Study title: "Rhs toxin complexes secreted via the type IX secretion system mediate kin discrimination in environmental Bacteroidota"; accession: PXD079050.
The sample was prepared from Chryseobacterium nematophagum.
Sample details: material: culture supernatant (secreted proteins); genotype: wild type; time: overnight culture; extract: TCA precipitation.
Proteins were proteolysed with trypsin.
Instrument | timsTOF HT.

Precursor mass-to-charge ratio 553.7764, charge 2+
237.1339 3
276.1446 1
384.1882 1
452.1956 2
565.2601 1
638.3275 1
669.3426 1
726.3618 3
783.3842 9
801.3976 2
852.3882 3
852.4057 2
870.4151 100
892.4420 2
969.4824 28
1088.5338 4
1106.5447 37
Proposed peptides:
- HVSGGSLYMR | 99%
Mods: none
Elemental formula: C47H75N15O14S
Precursor mass error: +4.0 ppm
Matched intensity: 94%
Backbone bonds with an ion: 7 of 9
Annotated peaks:
237.1339 3 "b2"
276.1446 1 "none"
384.1882 1 "none"
452.1956 2 "y3-NH3"
565.2601 1 "none"
638.3275 1 "b7"
669.3426 1 "y5"
726.3618 3 "y6"
783.3842 9 "y7"
801.3976 2 "b8"
852.3882 3 "none"
852.4057 2 "y8-H2O"
870.4151 100 "y8"
892.4420 2 "none"
969.4824 28 "y9"
1088.5338 4 "none"
1106.5447 37 "parent"